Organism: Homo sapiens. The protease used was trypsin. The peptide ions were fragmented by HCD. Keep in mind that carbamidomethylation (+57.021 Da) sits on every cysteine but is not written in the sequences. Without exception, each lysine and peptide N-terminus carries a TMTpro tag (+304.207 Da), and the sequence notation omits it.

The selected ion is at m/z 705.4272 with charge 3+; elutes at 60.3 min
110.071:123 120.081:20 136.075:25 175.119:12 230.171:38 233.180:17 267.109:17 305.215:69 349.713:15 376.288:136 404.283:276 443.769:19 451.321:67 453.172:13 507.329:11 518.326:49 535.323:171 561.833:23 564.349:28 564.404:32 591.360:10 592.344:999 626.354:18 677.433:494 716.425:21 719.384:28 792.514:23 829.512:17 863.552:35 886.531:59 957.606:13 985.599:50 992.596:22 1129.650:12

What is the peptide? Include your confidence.
VNPTLGVHEADLLK
Est. probability: 0.90
Could also be: none

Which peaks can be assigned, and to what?
451.321 y_1 | 564.404 y_2 | 792.514 y_4 | 863.552 y_5 | 992.596 y_6 | 1129.650 y_7 | 404.283 b_1 | 518.326 b_2 | 716.425 b_4 | 829.512 b_5 | 886.531 b_6 | 985.599 b_7 | 561.833 b_8^2 | 626.354 b_9^2 | 719.384 b_11^2 | 376.288 a_1 | 957.606 a_7 | 453.172 internal-HEAD | 110.071 immonium H | 305.215 whole tag

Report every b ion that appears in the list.
b1, b2, b4, b5, b6, b7, b8, b9 and b11.

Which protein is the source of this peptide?
NAD(P) transhydrogenase, mitochondrial (NNT, Q13423), residues 133 to 146.

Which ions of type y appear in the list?
y1, y2, y4, y5, y6 and y7.

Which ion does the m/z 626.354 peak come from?
m/z: 626.354 | Ion: b_9^2 | Description: the first 9 residues (VNPTLGVHE), charge 2+